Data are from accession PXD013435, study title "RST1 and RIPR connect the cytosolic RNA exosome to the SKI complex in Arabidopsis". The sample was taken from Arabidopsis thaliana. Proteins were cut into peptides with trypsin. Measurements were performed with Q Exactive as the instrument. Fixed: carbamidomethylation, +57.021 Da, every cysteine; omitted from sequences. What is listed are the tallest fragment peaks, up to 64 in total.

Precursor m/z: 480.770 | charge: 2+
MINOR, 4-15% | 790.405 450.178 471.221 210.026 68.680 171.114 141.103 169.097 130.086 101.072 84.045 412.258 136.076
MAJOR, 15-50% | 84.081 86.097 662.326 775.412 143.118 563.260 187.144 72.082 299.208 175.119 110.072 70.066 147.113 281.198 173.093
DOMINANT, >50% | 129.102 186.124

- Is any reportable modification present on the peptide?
  No, nothing to report.

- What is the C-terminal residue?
  R (arginine).

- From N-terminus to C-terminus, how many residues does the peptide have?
  Residue count: 8.

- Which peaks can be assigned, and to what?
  {"175.119": "y1", "450.178": "y3", "563.260": "y4", "662.326": "y5", "775.412": "y6", "186.124": "b2", "299.208": "b3", "169.097": "b2-NH3", "281.198": "b3-H2O", "72.082": "V immonium", "84.081": "K-NH3 immonium", "86.097": "L/I immonium"}

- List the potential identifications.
  - GKIVICDR (firm)

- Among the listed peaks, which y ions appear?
  y1, y3, y4, y5 and y6.

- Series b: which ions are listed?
  b2 and b3.

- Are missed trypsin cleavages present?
  Missed sites: 1, after K2.

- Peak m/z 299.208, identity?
  Peak m/z 299.208 -> b3: the first 3 residues (GKI), charge 1+.